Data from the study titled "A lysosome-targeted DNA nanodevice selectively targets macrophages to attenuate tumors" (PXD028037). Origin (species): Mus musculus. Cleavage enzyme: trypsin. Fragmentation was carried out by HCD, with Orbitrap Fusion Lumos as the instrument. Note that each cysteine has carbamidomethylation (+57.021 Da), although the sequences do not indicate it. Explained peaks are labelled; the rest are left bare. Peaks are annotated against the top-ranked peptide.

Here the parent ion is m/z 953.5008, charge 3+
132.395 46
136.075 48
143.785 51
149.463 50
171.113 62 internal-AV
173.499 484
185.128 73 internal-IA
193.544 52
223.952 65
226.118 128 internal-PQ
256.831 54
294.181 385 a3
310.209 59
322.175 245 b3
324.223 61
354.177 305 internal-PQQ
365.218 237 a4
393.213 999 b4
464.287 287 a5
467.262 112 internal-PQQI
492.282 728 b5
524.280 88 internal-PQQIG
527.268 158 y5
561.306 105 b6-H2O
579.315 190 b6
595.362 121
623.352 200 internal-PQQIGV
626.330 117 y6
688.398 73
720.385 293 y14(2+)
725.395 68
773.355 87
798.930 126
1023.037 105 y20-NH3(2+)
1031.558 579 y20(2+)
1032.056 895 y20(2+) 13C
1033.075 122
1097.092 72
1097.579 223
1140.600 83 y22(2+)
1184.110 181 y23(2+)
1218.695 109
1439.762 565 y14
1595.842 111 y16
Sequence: [Gln->pyro-Glu]-QPIAVSSMPQQIGVPTSSLTQVVHSAGR (prob. 90%)
Modified residues: cyclisation to pyroglutamate on the N-terminus
Elemental formula: C123H204N36O40S
Calculated monoisotopic mass: 2857.4756 Da
Precursor mass error: +1.7 ppm
Intensity explained: 79%
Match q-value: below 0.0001
Protein: Serine/threonine-protein kinase WNK1 (Wnk1, P83741)
Residues: 1224-1251
Organism: Mus musculus
Order taken from the database: Q1-I3, S7-M8, P9-I12, G13-V14, P15-V22, H24-R28